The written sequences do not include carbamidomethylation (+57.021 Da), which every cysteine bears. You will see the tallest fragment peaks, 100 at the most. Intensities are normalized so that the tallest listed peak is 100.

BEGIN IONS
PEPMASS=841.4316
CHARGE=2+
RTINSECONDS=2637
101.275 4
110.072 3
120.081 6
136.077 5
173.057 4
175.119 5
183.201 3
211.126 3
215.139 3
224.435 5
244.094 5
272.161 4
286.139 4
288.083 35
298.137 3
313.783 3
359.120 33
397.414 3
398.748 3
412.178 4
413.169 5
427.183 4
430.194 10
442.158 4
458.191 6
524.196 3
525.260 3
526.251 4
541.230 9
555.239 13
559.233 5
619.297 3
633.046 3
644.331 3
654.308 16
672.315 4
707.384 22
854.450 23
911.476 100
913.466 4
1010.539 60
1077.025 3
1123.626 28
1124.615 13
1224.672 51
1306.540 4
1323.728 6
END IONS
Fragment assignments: y8+ (911.476); y9+ (1010.539); y11+ (1224.672); b3+ (288.083); b4+ (359.120); y10+ (1123.626); y7+ (854.450); y6+ (707.384); b7-H2O+ (654.308); a5+ (430.194); b6-H2O+ (541.230); b5+ (458.191); y12+ (1323.728); immonium F (120.081); y1+ (175.119); b6+ (559.233); int GDA (244.094); int AVT (272.161); b7+ (672.315); int DAV (286.139); b2+ (173.057); int TL (215.139)
Best hit: DGDAVTLVGFGTFQVR
Assignment confidence: high, 99%
Modifications: none
Chemical formula: C75H116N20O24
Calculated mass: 1680.8471 Da
Mass error: +0.9 ppm
Share of listed intensity explained: 81%
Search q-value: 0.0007
Residues the ladder does not order: D1-G2, G11-V15

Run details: The protease used was trypsin. Instrument = Q Exactive; fragmentation = HCD.